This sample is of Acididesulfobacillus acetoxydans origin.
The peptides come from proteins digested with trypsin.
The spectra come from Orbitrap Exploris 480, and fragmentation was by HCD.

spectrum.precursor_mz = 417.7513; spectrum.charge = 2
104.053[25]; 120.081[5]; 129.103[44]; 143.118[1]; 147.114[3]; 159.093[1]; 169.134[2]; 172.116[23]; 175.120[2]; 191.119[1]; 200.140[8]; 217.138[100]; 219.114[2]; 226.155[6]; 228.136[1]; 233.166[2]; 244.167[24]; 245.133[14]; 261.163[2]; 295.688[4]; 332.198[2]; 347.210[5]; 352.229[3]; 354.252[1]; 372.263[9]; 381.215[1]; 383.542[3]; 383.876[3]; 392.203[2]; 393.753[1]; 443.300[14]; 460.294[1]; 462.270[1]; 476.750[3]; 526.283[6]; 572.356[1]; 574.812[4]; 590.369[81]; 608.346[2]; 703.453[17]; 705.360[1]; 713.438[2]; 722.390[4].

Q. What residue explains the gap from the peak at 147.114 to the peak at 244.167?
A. The spacing comes out at 97.053. That corresponds to proline (P), residue mass 97.053.

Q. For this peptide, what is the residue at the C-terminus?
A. K = lysine.

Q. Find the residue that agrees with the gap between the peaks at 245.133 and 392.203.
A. The interval measures 147.070 and matches phenylalanine (F), residue mass 147.068.

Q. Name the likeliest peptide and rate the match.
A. MIFAKPK [firm]

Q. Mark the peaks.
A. 147.114 is y1+, 244.167 is y2+, 372.263 is y3+, 443.300 is y4+, 590.369 is y5+, 295.688 is y5++, 703.453 is y6+, 352.229 is y6++, 245.133 is b2+, 392.203 is b3+, 129.103 is y1-H2O+, 226.155 is y2-H2O+, 354.252 is y3-H2O+, 217.138 is a2+, 191.119 is int FA-CO, 200.140 is int AK, 219.114 is int FA, 233.166 is int IF-CO, 261.163 is int IF, 332.198 is int IFA, 347.210 is int FAK, 460.294 is int IFAK, 104.053 is imm(M), 120.081 is imm(F)

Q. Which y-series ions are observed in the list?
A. y1, y2, y3, y4, y5 and y6.